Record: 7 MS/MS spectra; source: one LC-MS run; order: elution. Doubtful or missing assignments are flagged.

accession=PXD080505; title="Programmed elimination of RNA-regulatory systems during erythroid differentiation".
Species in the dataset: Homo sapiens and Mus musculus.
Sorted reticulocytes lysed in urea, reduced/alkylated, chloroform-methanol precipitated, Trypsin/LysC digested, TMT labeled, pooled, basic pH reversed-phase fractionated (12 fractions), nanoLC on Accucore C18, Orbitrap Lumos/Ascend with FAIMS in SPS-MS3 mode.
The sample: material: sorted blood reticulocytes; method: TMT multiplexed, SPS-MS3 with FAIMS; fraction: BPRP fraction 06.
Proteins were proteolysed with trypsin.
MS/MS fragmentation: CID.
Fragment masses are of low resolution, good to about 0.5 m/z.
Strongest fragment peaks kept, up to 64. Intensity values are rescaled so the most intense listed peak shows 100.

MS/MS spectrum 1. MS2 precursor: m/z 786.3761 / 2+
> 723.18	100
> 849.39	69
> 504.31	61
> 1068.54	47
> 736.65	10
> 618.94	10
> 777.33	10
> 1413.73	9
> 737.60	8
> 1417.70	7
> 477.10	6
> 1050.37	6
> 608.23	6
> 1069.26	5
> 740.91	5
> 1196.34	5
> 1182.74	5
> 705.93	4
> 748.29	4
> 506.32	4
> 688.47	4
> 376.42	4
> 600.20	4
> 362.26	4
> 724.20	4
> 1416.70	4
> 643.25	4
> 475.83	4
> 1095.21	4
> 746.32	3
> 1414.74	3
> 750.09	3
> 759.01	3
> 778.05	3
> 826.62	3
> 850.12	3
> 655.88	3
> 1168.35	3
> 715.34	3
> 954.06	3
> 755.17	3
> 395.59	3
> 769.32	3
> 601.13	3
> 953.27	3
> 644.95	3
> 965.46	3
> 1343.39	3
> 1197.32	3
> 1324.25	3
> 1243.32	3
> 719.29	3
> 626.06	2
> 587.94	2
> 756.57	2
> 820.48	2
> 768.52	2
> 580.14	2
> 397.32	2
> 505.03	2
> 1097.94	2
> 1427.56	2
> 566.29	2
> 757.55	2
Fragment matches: 504.31 (y3) | 618.94 (y4) | 748.29 (y5) | 849.39 (y6) | 477.10 (b2) | 608.23 (b3) | 723.18 (b4) | 953.27 (b6) | 1068.54 (b7) | 1196.34 (b9) | 1050.37 (b7-H2O) | 362.26 (a1) | 580.14 (a3) | 777.33 (prec-H2O²⁺) | 724.20 (b4 M+1) | 1197.32 (b9 M+1)
Peptide call: [+229.1629]-C[+57.0215]SMN[+0.9840]TEDGAK[+229.1629]
Confidence: 99%
Mods: a TMT 6/10/11-plex tag on the N-terminus, carbamidomethylation on C1, deamidation on N4 and a TMT 6/10/11-plex tag on K10; Elemental formula: C57[13C]8H108N14[15N]2O24S2; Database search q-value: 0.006

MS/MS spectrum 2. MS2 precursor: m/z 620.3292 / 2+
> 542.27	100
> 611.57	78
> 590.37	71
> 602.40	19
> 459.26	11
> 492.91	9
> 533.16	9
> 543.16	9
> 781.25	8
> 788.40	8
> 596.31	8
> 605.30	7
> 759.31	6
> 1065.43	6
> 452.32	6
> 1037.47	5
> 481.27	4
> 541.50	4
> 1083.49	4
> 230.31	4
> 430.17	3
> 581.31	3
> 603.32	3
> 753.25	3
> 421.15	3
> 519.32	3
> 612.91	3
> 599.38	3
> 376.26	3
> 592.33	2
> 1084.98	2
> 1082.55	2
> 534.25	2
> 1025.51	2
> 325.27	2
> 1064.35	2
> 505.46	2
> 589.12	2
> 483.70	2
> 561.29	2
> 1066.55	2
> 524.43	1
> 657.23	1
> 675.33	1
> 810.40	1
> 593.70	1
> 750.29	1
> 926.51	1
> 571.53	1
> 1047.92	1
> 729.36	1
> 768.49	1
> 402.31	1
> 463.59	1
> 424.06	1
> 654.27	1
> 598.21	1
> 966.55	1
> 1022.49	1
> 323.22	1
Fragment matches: 459.26 (y4) | 230.31 (y4²⁺) | 430.17 (b2) | 781.25 (b5) | 1065.43 (b8) | 592.33 (y5-H2O) | 602.40 (a4) | 753.25 (a5) | 1037.47 (a8) | 611.57 (prec-H2O²⁺) | 1066.55 (b8 M+1)
Peptide call: [+229.1629]-AELSEGQVR and a sodium ion in place of a proton (+21.982 Da), position not fixed by the fragments
Confidence: 65%

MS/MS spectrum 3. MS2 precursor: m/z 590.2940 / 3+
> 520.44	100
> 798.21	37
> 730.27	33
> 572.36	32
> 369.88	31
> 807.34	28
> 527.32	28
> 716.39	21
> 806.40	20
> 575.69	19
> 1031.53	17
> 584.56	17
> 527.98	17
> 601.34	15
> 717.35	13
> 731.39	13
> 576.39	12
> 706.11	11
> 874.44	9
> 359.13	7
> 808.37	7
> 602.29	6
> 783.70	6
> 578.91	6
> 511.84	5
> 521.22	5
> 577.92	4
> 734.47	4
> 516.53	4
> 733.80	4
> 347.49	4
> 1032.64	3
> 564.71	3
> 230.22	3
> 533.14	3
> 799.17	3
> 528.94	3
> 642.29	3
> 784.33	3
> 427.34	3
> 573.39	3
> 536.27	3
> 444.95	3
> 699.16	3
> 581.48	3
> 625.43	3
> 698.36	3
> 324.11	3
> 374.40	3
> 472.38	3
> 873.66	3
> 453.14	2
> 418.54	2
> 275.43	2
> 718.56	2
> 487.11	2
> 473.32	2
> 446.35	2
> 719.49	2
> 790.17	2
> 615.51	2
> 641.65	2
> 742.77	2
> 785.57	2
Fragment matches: 487.11 (y4) | 716.39 (y6) | 427.34 (y7²⁺) | 520.44 (y8²⁺) | 706.11 (y11²⁺) | 359.13 (b1) | 472.38 (b2) | 601.34 (b3) | 730.27 (b4) | 527.32 (b6²⁺) | 798.21 (b11²⁺) | 575.69 (y9-H2O²⁺) | 602.29 (b3 M+1) | 731.39 (b4 M+1)
Peptide call: [+229.1629]-ELEEWDTQLAQR with a sodium ion in place of a proton (+21.982 Da); the site is not settled
Confidence: 90%

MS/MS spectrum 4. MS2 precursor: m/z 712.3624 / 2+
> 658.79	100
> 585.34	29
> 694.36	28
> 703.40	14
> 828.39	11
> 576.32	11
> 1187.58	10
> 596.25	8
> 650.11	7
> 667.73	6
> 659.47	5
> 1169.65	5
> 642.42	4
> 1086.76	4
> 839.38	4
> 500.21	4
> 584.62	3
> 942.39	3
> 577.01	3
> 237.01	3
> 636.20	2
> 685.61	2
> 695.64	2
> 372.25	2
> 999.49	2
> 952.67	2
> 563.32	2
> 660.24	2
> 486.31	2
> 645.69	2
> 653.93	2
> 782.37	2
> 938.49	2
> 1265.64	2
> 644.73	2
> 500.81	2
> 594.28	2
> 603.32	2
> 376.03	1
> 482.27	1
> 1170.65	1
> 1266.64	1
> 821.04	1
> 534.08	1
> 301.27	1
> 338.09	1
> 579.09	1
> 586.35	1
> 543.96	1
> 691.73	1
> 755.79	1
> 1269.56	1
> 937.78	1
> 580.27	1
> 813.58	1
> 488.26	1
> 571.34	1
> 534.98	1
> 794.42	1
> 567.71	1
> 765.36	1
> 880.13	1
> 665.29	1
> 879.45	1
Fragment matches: 237.01 (y2) | 596.25 (y6) | 839.38 (y8) | 372.25 (b2) | 486.31 (b3) | 585.34 (b4) | 642.42 (b5) | 828.39 (b6) | 942.39 (b7) | 999.49 (b8) | 1187.58 (b10) | 1169.65 (b10-H2O) | 703.40 (prec-H2O²⁺) | 586.35 (b4 M+1)
Peptide call: [+229.1629]-AANVGWNGSTFA
Confidence: 99%
Mods: a TMT 6/10/11-plex tag on the N-terminus; Elemental formula: C61[13C]4H95N16[15N]O19; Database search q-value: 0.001; Termini: one end was not made by the enzyme

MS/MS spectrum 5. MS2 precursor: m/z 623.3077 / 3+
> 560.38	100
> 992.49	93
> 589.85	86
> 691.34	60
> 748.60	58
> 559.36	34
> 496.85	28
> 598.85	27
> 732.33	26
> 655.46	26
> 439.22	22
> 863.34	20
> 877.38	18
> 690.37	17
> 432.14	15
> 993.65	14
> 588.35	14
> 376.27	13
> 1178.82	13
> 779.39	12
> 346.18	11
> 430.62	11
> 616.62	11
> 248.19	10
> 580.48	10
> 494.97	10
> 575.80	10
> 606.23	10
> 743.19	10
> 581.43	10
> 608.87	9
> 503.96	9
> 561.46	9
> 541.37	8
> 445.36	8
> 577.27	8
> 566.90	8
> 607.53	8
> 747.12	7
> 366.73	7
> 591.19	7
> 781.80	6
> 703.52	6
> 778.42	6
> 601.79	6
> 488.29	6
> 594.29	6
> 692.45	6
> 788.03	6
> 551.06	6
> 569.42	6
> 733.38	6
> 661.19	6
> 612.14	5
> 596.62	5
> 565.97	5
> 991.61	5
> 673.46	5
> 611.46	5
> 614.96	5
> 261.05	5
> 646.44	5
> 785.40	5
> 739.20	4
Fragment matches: 376.27 (y1) | 445.36 (y2) | 559.36 (y3) | 690.37 (y4) | 661.19 (b4) | 732.33 (b5) | 863.34 (b6) | 432.14 (b6²⁺) | 992.49 (b7) | 496.85 (b7²⁺) | 589.85 (b8²⁺) | 655.46 (b9²⁺) | 541.37 (y3-H2O) | 646.44 (b9-H2O²⁺) | 733.38 (b5 M+1) | 993.65 (b7 M+1)
Peptide call: [+229.1629]-STNEAMEWMNS[-18.0106]K[+229.1629]
Confidence: 85%
Mods: a TMT 6/10/11-plex tag on the N-terminus, dehydration on S11 and a TMT 6/10/11-plex tag on K12; Elemental formula: C74[13C]8H128N18[15N]2O25S2; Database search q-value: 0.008

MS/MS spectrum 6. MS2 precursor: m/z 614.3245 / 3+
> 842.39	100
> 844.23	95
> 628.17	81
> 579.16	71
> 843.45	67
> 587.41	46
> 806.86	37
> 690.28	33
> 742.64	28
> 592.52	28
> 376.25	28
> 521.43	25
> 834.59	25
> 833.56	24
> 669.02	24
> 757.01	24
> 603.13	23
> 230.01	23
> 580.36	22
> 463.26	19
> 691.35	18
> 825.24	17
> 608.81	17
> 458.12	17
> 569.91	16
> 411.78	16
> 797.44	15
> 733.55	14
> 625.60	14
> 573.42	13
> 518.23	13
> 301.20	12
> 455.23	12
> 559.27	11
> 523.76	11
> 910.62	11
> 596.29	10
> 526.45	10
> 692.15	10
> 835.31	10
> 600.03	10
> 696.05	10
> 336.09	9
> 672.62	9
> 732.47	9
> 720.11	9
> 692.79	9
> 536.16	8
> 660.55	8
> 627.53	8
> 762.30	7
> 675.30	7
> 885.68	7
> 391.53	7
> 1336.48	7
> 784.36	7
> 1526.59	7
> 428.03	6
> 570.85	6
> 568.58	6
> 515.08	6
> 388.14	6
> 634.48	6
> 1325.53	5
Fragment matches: none made
Peptide call: unknown

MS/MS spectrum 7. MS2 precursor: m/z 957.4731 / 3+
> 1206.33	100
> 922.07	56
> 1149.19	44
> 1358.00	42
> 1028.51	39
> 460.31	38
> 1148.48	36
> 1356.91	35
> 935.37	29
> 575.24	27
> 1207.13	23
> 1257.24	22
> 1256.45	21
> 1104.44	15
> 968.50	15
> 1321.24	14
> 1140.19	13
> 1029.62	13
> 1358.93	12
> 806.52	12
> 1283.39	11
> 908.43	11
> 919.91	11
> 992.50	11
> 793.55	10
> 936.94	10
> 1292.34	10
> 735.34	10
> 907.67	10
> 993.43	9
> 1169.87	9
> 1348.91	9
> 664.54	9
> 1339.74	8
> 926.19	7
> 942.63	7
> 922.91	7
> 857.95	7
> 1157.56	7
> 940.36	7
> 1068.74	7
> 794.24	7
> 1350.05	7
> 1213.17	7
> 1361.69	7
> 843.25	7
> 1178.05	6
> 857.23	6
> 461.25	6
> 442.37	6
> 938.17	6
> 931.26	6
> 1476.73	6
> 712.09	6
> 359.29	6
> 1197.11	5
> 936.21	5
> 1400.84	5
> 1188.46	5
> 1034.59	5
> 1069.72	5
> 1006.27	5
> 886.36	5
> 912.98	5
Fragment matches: 460.31 (y4) | 575.24 (y5) | 1028.51 (y9) | 968.50 (y17²⁺) | 1068.74 (y19²⁺) | 1104.44 (y20²⁺) | 1169.87 (y21²⁺) | 1213.17 (y22²⁺) | 1256.45 (y23²⁺) | 359.29 (b1) | 664.54 (b4) | 735.34 (b5) | 806.52 (b6) | 935.37 (b7) | 992.50 (b8) | 1188.46 (b10) | 1400.84 (b12) | 922.07 (b15²⁺) | 1034.59 (b17²⁺) | 1148.48 (b19²⁺) | 1206.33 (b20²⁺) | 1292.34 (b22²⁺) | 1348.91 (b23²⁺) | 442.37 (y4-H2O) | 912.98 (b15-H2O²⁺) | 1197.11 (b20-H2O²⁺) | 1283.39 (b22-H2O²⁺) | 1339.74 (b23-H2O²⁺) | 461.25 (y4 M+1) | 936.21 (b7 M+1) | 1029.62 (y9 M+1)
Peptide call: [+229.1629]-ESSMAAEGPVVLYQEPQLDDATLR plus a sodium ion in place of a proton (+21.982 Da), site not determined
Confidence: 90%